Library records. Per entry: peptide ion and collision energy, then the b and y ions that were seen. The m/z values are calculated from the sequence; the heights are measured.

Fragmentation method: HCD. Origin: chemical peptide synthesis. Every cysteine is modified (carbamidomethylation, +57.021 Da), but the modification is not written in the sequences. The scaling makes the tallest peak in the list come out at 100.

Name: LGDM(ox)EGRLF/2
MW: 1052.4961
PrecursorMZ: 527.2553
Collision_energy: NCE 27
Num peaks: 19
166.09 14 y1+
171.11 15 b2+
279.17 9 y2+
286.14 18 b3+
384.69 12 y6++
388.17 15 b7++
433.18 8 b4+
435.27 3 y3+
442.20 23 y7++
444.72 19 b8++
470.71 14 y8++
492.29 41 y4+
562.22 5 b5+
621.34 41 y5+
768.37 23 y6+
775.34 15 b7+
883.40 28 y7+
888.42 8 b8+
940.42 100 y8+

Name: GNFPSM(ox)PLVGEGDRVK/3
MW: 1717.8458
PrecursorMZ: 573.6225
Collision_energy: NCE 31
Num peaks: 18
147.11 5 y1+
172.07 70 b2+
287.67 1 y5++
319.14 14 b3+
380.70 8 y7++
402.28 7 y3+
535.30 35 y10++
574.33 17 y5+
608.82 10 y11++
652.34 20 y12++
700.86 100 y13++
703.37 7 y6+
760.39 70 y7+
774.40 22 y14++
859.46 31 y8+
972.55 3 y9+
1069.60 67 y10+
1303.67 2 y12+

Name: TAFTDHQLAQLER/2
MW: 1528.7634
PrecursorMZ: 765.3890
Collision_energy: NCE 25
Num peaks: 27
173.09 11 b2+
175.12 19 y1+
304.16 5 y2+
320.16 9 b3+
417.25 5 y3+
421.21 4 b4+
497.78 28 y8++
536.24 6 b5+
545.30 12 y4+
555.29 5 y9++
605.81 43 y10++
616.34 27 y5+
673.29 15 b6+
679.35 100 y11++
714.87 5 y12++
729.43 23 y6+
801.35 20 b7+
857.48 30 y7+
914.44 12 b8+
985.47 10 b9+
994.54 36 y8+
1109.57 22 y9+
1113.53 9 b10+
1210.62 18 y10+
1226.62 3 b11+
1355.66 12 b12+
1357.69 5 y11+

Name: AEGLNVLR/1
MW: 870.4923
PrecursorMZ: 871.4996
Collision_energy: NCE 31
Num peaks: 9
175.12 86 y1+
258.11 11 b3+
288.20 18 y2+
371.19 12 b4+
387.27 10 y3+
485.24 33 b5+
584.30 33 b6+
671.42 100 y6+
697.39 9 b7+

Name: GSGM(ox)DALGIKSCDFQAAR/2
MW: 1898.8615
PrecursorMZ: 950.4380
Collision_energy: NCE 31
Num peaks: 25
175.12 22 y1+
317.19 6 y3+
349.12 3 b4+
445.25 3 y4+
464.14 6 b5+
535.18 9 b6+
541.76 6 y9++
592.32 56 y5+
626.81 6 y11++
648.27 12 b7+
683.35 16 y12++
705.29 6 b8+
707.35 6 y6+
718.87 38 y13++
776.38 16 y14++
818.37 6 b9+
867.38 25 y7+
878.41 16 y16++
954.41 94 y8+
1082.50 100 y9+
1195.59 25 y10+
1252.61 97 y11+
1308.56 6 b13+
1365.69 28 y12+
1436.73 12 y13+

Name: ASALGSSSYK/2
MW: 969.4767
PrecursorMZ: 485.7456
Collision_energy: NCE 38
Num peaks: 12
147.11 25 y1+
159.08 29 b2+
230.11 8 b3+
310.18 30 y2+
371.19 2 y7++
397.21 20 y3+
484.24 15 y4+
571.27 17 y5+
628.29 100 y6+
741.38 37 y7+
812.41 20 y8+
899.45 6 y9+